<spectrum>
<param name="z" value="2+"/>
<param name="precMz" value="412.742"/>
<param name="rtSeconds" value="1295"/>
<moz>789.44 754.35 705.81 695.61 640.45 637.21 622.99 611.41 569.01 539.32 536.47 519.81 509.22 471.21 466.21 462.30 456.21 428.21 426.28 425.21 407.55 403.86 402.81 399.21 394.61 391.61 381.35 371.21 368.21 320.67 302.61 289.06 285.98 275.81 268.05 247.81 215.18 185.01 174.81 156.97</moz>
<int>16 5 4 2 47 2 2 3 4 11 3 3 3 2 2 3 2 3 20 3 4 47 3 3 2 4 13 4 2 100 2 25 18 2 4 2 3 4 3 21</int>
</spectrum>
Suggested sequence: AITLHNR (confidence 0.95)
Chemical formula: C35H61N13O10
Calculated monoisotopic mass: 823.4664 Da
Matched intensity: 77%
Backbone bonds with an ion: 4 of 6
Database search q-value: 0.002
Protein: Cyclic nucleotide-binding domain-containing protein (dnm_094140, A0A975GTT1)
Protein's organism: Desulfonema magnum
Neutral mass: 823.469 Da
Fragment matches: 156.97: a2 or y1-H2O, 185.01: b2, 268.05: b3-H2O, 285.98: b3, 289.06: y2, 320.67: y5++, 381.35: b4-H2O, 399.21: b4, 403.86: precursor-H2O++, 426.28: y3, 536.47: b5, 539.32: y4, 640.45: y5

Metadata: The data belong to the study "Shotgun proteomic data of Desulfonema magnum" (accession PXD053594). Source species: Desulfonema magnum str. Montpellier. Sample conditions: material: cells; medium: succinate; extract: whole-cell lysate, in-solution tryptic digest (shotgun). The digesting enzyme was trypsin. Spectrometer: Bruker Daltonics amaZon series. Fragment masses are of low resolution, good to about 0.5 m/z.